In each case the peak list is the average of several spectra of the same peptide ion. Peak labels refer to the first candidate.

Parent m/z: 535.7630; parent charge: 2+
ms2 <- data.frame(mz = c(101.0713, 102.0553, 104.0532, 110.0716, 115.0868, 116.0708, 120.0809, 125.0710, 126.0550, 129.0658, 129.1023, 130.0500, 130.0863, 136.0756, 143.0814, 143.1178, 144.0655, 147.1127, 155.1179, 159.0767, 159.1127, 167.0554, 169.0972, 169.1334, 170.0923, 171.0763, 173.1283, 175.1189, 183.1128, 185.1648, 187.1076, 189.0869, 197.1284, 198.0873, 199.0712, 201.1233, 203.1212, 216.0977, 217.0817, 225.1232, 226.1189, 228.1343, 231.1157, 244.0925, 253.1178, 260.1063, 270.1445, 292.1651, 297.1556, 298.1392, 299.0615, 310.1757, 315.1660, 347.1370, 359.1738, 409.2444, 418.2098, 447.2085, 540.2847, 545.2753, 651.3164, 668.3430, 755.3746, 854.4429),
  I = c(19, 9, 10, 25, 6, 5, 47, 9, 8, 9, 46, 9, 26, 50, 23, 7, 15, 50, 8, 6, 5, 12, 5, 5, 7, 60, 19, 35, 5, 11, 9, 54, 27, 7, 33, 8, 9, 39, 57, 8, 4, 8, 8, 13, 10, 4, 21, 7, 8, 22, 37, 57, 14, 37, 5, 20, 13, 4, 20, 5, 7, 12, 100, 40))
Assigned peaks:
m/z 147.1127: y(1)+
m/z 310.1757: y(2)+
m/z 409.2444: y(3)+
m/z 540.2847: y(4)+
m/z 668.3430: y(5)+
m/z 755.3746: y(6)+
m/z 854.4429: y(7)+
m/z 217.0817: b(2)+
m/z 129.1023: y(1)-H2O+
m/z 130.0863: y(1)-NH3+
m/z 292.1651: y(2)-H2O+
m/z 651.3164: y(5)-NH3+
m/z 199.0712: b(2)-H2O+
m/z 298.1392: b(3)-H2O+
m/z 189.0869: a(2)+
m/z 159.1127: internal VS-CO
m/z 169.0972: internal VS-H2O
m/z 173.1283: internal TV-CO
m/z 183.1128: internal TV-H2O
m/z 187.1076: internal VS
m/z 198.0873: internal SQ-H2O
m/z 201.1233: internal TV
m/z 203.1212: internal MV-CO
m/z 216.0977: internal SQ
m/z 231.1157: internal MV
m/z 260.1063: internal QM
m/z 297.1556: internal VSQ-H2O
m/z 315.1660: internal VSQ
m/z 347.1370: internal SQM
m/z 359.1738: internal QMV
m/z 101.0713: imm(Q)
m/z 104.0532: imm(M)
m/z 136.0756: imm(Y)
Suggested sequence: N[Deamidated]TVSQMVYK 0.99
Modifications: deamidation on N1
Calculated mass: 1069.5114 Da
Intensity explained: 64%
Bonds covered: 7 of 8

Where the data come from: The analysed material came from Escherichia coli. MS/MS fragmentation: HCD.